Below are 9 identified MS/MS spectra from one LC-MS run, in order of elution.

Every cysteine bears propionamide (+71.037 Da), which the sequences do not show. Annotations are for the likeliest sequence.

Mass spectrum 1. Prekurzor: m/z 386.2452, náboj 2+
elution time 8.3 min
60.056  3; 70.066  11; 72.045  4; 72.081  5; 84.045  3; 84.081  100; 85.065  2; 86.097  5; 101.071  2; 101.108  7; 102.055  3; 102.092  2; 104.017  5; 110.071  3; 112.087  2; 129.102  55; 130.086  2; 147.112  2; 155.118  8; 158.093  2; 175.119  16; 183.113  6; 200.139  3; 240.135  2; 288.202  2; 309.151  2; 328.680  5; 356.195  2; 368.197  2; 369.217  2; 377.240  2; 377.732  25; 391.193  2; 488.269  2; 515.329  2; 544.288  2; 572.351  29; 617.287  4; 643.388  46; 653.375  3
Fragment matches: {"175.119": "y1", "288.202": "y2", "515.329": "y4", "572.351": "y5", "643.388": "y6", "200.139": "b2", "158.093": "y1-NH3", "183.113": "b2-NH3", "240.135": "b3-NH3", "368.197": "b4-NH3", "101.108": "a1", "377.240": "parent-H2O++", "377.732": "parent-NH3++", "356.195": "int. AGQV", "72.081": "immonium V", "84.045": "immonium Q-NH3", "84.081": "immonium K-NH3", "86.097": "immonium L/I", "101.071": "immonium Q", "112.087": "immonium R-NH3"}
First choice: KAGQVIR
Match confidence: 0.99
Precursor mass error: -0.5 ppm

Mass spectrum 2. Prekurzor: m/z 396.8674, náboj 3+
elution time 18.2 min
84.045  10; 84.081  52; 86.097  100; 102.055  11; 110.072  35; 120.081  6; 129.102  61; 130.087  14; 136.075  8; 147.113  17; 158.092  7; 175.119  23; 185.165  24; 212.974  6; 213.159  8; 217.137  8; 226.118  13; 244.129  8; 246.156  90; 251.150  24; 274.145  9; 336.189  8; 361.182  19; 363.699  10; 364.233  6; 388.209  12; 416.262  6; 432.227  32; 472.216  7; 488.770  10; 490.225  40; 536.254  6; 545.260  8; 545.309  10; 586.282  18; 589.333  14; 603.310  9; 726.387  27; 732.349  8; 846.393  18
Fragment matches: {"175.119": "y1", "246.156": "y2", "361.182": "y3", "490.225": "y4", "603.310": "y5", "732.349": "y6", "846.393": "y7", "545.260": "y9++", "586.282": "b5", "472.216": "b8++", "158.092": "y1-NH3", "536.254": "y9-H2O++", "244.129": "int. DK", "84.045": "immonium E-H2O", "84.081": "immonium K-NH3", "86.097": "immonium L/I", "102.055": "immonium E"}
First choice: VDKNEIEDAR
Match confidence: 0.99
Precursor mass error: +1.8 ppm

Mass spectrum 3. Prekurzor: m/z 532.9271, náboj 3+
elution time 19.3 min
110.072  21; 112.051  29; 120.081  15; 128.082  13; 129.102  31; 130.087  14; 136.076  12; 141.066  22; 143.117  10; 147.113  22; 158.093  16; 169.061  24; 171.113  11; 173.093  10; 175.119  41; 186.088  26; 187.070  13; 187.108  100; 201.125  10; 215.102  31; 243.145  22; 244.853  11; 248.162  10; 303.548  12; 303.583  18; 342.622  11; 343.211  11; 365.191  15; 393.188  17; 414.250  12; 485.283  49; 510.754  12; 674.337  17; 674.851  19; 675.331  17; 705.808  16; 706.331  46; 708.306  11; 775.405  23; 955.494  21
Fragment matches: {"175.119": "y1", "343.211": "y3", "414.250": "y4", "775.405": "y7", "706.331": "y13++", "186.088": "b2", "675.331": "b7", "169.061": "b2-NH3", "158.093": "a2", "393.188": "int. PSAH", "110.072": "immonium H", "136.076": "immonium Y"}
First choice: ANPSAHPM[+15.9949]PTYAPAR
Match confidence: 0.90
Precursor mass error: +5.0 ppm

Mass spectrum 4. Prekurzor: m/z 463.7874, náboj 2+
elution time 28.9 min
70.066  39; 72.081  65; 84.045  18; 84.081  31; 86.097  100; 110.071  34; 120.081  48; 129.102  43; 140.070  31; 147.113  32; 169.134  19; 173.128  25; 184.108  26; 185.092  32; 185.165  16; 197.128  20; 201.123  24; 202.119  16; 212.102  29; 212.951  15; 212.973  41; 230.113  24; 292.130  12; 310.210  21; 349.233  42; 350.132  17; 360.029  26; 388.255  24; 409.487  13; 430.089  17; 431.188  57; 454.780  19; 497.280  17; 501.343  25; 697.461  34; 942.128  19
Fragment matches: {"147.113": "y1", "388.255": "y3", "501.343": "y4", "697.461": "y6", "349.233": "y6++", "230.113": "b2", "129.102": "y1-H2O", "212.102": "b2-H2O", "202.119": "a2", "454.780": "parent-H2O++", "169.134": "int. PV-CO", "197.128": "int. PV", "310.210": "int. PVL", "70.066": "immonium P", "72.081": "immonium V", "84.045": "immonium Q-NH3", "84.081": "immonium K-NH3", "86.097": "immonium L/I"}
First choice: QTPVLIQK
Match confidence: 0.90
Precursor mass error: +0.6 ppm

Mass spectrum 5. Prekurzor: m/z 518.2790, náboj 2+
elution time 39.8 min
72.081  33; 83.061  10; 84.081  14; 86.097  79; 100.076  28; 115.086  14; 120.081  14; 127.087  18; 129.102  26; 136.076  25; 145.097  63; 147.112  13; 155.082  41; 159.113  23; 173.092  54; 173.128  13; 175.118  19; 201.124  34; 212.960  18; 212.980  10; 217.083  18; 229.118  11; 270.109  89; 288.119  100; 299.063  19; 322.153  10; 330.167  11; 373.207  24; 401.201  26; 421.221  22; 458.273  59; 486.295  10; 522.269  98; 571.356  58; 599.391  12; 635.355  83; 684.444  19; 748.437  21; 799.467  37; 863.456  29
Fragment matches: {"175.118": "y1", "322.153": "y2", "421.221": "y3", "522.269": "y4", "635.355": "y5", "748.437": "y6", "863.456": "y7", "173.092": "b2", "288.119": "b3", "401.201": "b4", "458.273": "y4-CH4SO", "571.356": "y5-CH4SO", "684.444": "y6-CH4SO", "799.467": "y7-CH4SO", "155.082": "b2-H2O", "270.109": "b3-H2O", "145.097": "a2", "373.207": "a4", "173.128": "int. TV-CO", "201.124": "int. TV", "217.083": "int. TD", "229.118": "int. DL", "330.167": "int. TDL", "72.081": "immonium V", "86.097": "immonium L/I"}
First choice: ATDLLTVM[+15.9949]R
Match confidence: 0.99
Precursor mass error: +0.4 ppm

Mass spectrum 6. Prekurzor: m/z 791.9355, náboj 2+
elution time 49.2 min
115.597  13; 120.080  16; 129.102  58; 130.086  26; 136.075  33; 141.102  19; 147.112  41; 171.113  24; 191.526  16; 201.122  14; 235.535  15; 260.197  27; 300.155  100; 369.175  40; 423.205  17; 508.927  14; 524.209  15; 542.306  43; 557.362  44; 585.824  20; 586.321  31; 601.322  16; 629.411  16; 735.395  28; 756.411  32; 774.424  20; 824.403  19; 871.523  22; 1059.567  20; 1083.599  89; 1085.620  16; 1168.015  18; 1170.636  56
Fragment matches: {"147.112": "y1", "260.197": "y2", "557.362": "y5", "871.523": "y8", "1083.599": "y10", "542.306": "y10++", "1170.636": "y11", "585.824": "y11++", "735.395": "y14++", "171.113": "b2", "300.155": "b3", "129.102": "y1-H2O", "130.086": "y1-NH3", "201.122": "int. LS"}
First choice: IGELSPDDKAPSILK
Match confidence: 0.99
Precursor mass error: -3.1 ppm

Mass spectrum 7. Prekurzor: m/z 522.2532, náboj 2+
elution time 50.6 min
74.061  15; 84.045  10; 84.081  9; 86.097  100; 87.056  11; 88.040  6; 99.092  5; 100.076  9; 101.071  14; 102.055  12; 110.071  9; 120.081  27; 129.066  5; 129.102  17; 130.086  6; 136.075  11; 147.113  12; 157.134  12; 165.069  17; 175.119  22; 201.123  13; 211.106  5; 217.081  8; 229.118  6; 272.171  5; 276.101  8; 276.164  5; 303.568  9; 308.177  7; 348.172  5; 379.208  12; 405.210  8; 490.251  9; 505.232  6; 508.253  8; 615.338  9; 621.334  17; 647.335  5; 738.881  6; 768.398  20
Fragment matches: {"175.119": "y1", "379.208": "y3", "508.253": "y4", "621.334": "y5", "768.398": "y6", "276.101": "b2", "490.251": "parent-CH4SO++", "84.045": "immonium E-H2O", "86.097": "immonium L/I", "101.071": "immonium Q", "102.055": "immonium E", "120.081": "immonium F"}
First choice: M[+15.9949]QFLEGFR
Match confidence: 0.99
Precursor mass error: +1.2 ppm

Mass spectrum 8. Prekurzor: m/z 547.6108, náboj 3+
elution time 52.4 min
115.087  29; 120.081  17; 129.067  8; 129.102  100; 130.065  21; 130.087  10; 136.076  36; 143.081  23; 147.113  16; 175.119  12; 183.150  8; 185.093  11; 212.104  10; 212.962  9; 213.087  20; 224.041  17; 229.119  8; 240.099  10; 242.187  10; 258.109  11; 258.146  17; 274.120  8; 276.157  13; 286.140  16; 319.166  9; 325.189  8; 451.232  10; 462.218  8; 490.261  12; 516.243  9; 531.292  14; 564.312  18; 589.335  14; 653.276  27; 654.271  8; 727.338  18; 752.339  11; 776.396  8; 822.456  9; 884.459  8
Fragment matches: {"147.113": "y1", "653.276": "y5", "752.339": "y6", "451.232": "b4", "564.312": "b5", "776.396": "b7", "129.102": "y1-H2O", "130.087": "y1-NH3"}
First choice: AHEILPDLVCCSAK
Match confidence: 0.90
Precursor mass error: +2.7 ppm

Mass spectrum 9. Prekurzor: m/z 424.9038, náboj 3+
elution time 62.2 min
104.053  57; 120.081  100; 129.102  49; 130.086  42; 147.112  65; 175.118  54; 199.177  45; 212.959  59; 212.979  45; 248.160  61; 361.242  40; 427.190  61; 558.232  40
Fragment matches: {"147.112": "y1", "248.160": "y2", "361.242": "y3", "427.190": "b5", "558.232": "b6", "129.102": "y1-H2O", "130.086": "y1-NH3", "104.053": "immonium M"}
First choice: SPGANMLQILTK
Match confidence: 0.90
Precursor mass error: -0.9 ppm

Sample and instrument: The origin of the sample is Bos taurus. Recorded for this sample: strain: German Holstein; material: kidney cortex and medulla; medium: total mixed ration, 15% crude protein. Protease: trypsin. The mass spectrometer was Q Exactive HF.